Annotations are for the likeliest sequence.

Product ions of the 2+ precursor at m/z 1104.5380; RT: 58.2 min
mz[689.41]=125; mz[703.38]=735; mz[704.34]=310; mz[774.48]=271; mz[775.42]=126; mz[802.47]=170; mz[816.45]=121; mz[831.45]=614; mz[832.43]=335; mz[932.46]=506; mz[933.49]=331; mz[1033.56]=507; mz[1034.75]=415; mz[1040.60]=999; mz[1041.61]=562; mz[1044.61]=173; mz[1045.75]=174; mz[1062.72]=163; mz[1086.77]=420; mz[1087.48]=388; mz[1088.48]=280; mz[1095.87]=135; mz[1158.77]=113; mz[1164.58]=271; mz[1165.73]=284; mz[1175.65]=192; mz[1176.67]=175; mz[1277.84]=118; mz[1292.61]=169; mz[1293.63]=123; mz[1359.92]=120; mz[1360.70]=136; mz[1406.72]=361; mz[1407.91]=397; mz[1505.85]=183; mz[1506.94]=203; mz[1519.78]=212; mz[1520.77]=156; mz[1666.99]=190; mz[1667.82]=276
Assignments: 703.38 [y6+]; 831.45 [y8+]; 1033.56 [y10+]; 932.46 [y9+]; 1034.75 [y10+ iso1]; 1407.91 [y13+ iso1]; 1406.72 [y13+]; 832.43 [y8+ iso1]; 933.49 [y9+ iso1]; 704.34 [y6+ iso1]; 774.48 [y7+]; 1164.58 [y11+]; 1519.78 [y14+]; 1506.94 [b14+ iso1]; 1175.65 [b10+]; 1666.99 [y15+]; 1505.85 [b14+]; 1176.67 [b10+ iso1]; 1044.61 [b9+]; 802.47 [b7+]; 1292.61 [y12+]; 1520.77 [y14+ iso1]; 1360.70 [b12-NH3+]; 1095.87 [precursor-H2O++]; 775.42 [y7+ iso1]; 689.41 [b6+]; 1293.63 [y12+ iso1]
Best candidate: IAEEVFLNQMTTGAGNDIER (confidence 99%)
PTMs: none | Molecular formula: C93H150N26O34S | Calculated mass: 2207.0528 Da | Precursor error: +3.9 ppm | Backbone bonds with an ion: 10 of 19 | Protein: ATP-dependent zinc metalloprotease FtsH (ftsH, A0A1E7YRT0) | Neutral mass: 2207.061 Da

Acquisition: Material from Acidithiobacillus caldus was analysed. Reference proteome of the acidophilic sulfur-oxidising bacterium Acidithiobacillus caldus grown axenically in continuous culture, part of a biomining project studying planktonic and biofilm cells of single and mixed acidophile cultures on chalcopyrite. Sample conditions: strain: DSM 8584; genome: GCF_000175575.2; setting: axenic continuous culture, 38 °C; medium: Mackintosh basal salt medium with 5 mM potassium tetrathionate, pH 2.0. Peptides were generated by digestion with trypsin. The measurements used LTQ Orbitrap Elite as the mass spectrometer and CID for fragmentation. Fragment m/z values are accurate only to about 0.5.